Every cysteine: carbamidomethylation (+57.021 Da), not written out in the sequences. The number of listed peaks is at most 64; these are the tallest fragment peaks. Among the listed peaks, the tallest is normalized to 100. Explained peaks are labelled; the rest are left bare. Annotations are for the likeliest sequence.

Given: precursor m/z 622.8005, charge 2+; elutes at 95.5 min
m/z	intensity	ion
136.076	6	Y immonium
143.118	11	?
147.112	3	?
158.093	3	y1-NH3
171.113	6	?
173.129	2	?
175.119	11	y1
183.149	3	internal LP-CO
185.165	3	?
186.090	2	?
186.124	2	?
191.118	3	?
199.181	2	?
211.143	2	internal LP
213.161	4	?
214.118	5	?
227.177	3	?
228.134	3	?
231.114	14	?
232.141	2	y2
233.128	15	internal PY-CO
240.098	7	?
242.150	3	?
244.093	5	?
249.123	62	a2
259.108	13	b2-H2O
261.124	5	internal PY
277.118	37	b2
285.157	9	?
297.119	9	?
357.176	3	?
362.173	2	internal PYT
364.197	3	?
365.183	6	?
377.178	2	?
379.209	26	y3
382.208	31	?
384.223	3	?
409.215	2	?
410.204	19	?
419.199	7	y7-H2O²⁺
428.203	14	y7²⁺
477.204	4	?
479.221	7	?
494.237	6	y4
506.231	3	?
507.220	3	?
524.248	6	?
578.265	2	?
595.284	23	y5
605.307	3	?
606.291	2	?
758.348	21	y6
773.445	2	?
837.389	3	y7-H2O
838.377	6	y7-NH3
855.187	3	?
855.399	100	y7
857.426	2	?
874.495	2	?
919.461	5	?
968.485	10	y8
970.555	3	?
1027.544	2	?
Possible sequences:
- EFLPYTDFGR - 0.99
Modifications: none
Formula: C59H81N13O17
Calculated monoisotopic mass: 1243.5873 Da
Share of listed intensity explained: 64%
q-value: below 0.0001
From protein: Toluene tolerance family protein (ttg2, Q1LFP2)
Residues: 70-79
Protein's organism: Cupriavidus metallidurans
Order not shown by the fragments: E1-F2

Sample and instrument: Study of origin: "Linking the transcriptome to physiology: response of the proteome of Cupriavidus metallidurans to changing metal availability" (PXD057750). The sample comes from Cupriavidus metallidurans CH34. Cleaved with trypsin. Setup: Orbitrap Exploris 480, HCD.